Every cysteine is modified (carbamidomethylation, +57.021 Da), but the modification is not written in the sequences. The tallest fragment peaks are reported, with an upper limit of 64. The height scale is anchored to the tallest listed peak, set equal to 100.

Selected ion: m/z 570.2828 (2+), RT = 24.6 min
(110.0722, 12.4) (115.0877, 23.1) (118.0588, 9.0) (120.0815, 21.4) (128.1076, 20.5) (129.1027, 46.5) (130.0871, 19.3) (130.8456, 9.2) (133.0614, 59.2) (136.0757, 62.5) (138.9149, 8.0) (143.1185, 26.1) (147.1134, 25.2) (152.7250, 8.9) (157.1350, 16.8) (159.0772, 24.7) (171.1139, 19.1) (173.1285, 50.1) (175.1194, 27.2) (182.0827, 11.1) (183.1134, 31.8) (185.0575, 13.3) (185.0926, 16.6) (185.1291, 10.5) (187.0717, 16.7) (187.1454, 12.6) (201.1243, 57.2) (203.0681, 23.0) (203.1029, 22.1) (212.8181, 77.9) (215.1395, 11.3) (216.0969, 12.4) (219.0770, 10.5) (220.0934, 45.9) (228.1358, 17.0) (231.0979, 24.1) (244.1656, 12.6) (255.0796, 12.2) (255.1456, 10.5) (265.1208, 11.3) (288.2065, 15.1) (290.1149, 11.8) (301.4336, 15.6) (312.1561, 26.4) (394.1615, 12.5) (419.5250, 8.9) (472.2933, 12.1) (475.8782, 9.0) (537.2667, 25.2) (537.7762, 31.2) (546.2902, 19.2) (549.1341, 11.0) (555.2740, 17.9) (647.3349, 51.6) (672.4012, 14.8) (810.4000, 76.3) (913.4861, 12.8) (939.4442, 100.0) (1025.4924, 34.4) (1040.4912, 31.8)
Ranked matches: {"VTEYTEELR": "confident, 99%"}
PTMs: none | Chemical formula: C49H78N12O19 | Calculated mass: 1138.5506 Da | Precursor mass error: +0.4 ppm | Backbone bonds with an ion: 7 of 8 | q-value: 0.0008 | Protein: Apolipoprotein Ea (apoea, Q503V2) | Order not shown by the fragments: none
Identified fragments:
(110.0722, 12.4)(?) (115.0877, 23.1)(?) (118.0588, 9.0)(?) (120.0815, 21.4)(?) (128.1076, 20.5)(?) (129.1027, 46.5)(?) (130.0871, 19.3)(?) (130.8456, 9.2)(?) (133.0614, 59.2)(?) (136.0757, 62.5)(imm(Y)) (138.9149, 8.0)(?) (143.1185, 26.1)(?) (147.1134, 25.2)(?) (152.7250, 8.9)(?) (157.1350, 16.8)(?) (159.0772, 24.7)(?) (171.1139, 19.1)(?) (173.1285, 50.1)(a2) (175.1194, 27.2)(y1) (182.0827, 11.1)(?) (183.1134, 31.8)(b2-H2O) (185.0575, 13.3)(?) (185.0926, 16.6)(?) (185.1291, 10.5)(?) (187.0717, 16.7)(?) (187.1454, 12.6)(?) (201.1243, 57.2)(b2) (203.0681, 23.0)(?) (203.1029, 22.1)(?) (212.8181, 77.9)(?) (215.1395, 11.3)(?) (216.0969, 12.4)(?) (219.0770, 10.5)(?) (220.0934, 45.9)(?) (228.1358, 17.0)(?) (231.0979, 24.1)(?) (244.1656, 12.6)(?) (255.0796, 12.2)(?) (255.1456, 10.5)(?) (265.1208, 11.3)(?) (288.2065, 15.1)(y2) (290.1149, 11.8)(?) (301.4336, 15.6)(?) (312.1561, 26.4)(b3-H2O) (394.1615, 12.5)(int(TEY)) (419.5250, 8.9)(?) (472.2933, 12.1)(?) (475.8782, 9.0)(?) (537.2667, 25.2)(?) (537.7762, 31.2)(?) (546.2902, 19.2)(y4) (549.1341, 11.0)(?) (555.2740, 17.9)(?) (647.3349, 51.6)(y5) (672.4012, 14.8)(?) (810.4000, 76.3)(y6) (913.4861, 12.8)(?) (939.4442, 100.0)(y7) (1025.4924, 34.4)(?) (1040.4912, 31.8)(y8)

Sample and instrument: The sample was prepared from Danio rerio. Sample conditions: material: gastrointestinal tract. The proteins were cleaved with trypsin. Setup: Q Exactive HF, HCD.